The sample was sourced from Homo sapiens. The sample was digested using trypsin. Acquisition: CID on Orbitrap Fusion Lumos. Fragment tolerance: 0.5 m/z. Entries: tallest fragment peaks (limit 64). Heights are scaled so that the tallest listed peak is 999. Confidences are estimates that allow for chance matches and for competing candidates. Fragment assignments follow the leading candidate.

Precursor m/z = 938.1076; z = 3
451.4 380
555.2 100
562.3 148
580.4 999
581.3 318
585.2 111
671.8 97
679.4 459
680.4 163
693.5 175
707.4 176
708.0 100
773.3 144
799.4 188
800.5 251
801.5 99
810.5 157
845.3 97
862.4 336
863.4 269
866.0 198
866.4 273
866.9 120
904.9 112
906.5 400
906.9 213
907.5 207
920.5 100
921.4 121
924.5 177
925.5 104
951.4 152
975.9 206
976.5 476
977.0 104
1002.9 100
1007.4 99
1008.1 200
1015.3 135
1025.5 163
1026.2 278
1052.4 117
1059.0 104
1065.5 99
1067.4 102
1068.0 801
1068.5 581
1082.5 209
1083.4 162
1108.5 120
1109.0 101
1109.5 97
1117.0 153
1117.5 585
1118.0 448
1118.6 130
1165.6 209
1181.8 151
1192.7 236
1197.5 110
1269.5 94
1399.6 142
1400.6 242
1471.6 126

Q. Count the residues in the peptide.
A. 23 residues.

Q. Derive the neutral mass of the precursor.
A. A neutral mass of 2811.301 Da follows from (m/z − 1.00728) × 3.

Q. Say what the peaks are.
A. 580.4 (y2), 1117.5 (b21²⁺), 679.4 (y3), 906.5 (y5-H2O), 451.4 (y1), 862.4 (b8), 581.3 (y2 13C), 866.4 (y13²⁺), 1082.5 (b10), 975.9 (y15²⁺), 924.5 (y5), 707.4 (y10²⁺), 1025.5 (y16²⁺), 680.4 (y3 13C), 1083.4 (b10 13C), 810.5 (y4), 1181.8 (b22²⁺), 562.3 (y2-H2O), 1399.6 (b13), 1197.5 (b11), 925.5 (y5 13C), 1067.4 (b20²⁺), 1065.5 (b10-NH3), 671.8 (y9²⁺)

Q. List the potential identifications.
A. IMQSSSEVGYDAMAGDFVNMVEK[+304.2071] (confidence 99%)

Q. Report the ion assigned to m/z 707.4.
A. m/z 707.4 corresponds to y10²⁺, i.e. the last 10 residues (AGDFVNMVEK), charge 2+.

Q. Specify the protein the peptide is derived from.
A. 60 kDa heat shock protein, mitochondrial (HSPD1, P10809), residues 494 to 516.

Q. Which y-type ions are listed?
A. y1, y2, y3, y4, y5, y9, y10, y13, y15 and y16.